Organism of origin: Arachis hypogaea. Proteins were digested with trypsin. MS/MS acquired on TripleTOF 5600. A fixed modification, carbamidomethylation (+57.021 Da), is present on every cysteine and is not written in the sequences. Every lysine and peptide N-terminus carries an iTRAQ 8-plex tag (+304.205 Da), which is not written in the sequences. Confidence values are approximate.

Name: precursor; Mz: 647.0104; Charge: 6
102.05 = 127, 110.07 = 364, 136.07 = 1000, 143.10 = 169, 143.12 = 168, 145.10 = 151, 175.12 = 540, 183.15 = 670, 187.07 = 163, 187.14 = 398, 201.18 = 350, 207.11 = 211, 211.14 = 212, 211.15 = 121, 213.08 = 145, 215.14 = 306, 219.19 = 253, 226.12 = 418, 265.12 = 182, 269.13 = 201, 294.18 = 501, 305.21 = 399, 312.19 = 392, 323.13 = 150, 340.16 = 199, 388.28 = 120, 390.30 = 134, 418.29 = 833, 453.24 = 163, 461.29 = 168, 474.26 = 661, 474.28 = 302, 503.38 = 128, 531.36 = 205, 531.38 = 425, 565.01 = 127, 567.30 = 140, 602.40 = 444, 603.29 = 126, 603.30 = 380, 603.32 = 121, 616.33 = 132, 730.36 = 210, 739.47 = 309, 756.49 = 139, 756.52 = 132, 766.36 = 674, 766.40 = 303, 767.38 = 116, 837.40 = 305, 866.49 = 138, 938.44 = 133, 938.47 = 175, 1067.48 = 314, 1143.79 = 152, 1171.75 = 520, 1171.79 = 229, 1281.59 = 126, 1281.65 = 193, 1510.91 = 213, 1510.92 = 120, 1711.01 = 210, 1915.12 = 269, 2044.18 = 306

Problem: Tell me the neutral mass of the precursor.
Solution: 3876.019 Da, from (m/z − 1.00728) × 6.

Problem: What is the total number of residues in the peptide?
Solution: Its length is 30 residues.

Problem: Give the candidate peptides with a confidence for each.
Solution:
#1 LLAHKPQNLSFGEAASLPLTIETAYEGLER: 99%

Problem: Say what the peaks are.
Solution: 102.05 E immonium; 110.07 H immonium; 136.07 Y immonium; 175.12 y1; 183.15 LP-28 internal; 187.07 GE internal; 187.14 LT-28 internal; 211.14 LP internal; 215.14 LT internal; 226.12 PQ internal; 294.18 PLT-18 internal; 305.21 intact tag; 312.19 PLT internal; 340.16 PQN internal; 390.30 a1; 418.29 b1; 453.24 PQNL internal; 474.26 y4; 503.38 a2; 531.38 b2; 602.40 b3; 603.30 y5; 739.47 b4; 766.36 y6; 837.40 y7; 938.47 y8; 1067.48 y9; 1171.79 b5; 1281.65 y11; 1510.92 b8; 1711.01 b10; 1915.12 b12; 2044.18 b13

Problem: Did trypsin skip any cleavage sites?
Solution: The peptide contains none.

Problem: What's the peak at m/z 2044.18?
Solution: Peak at m/z 2044.18, assigned b13: the first 13 residues (LLAHKPQNLSFGE), charge 1+.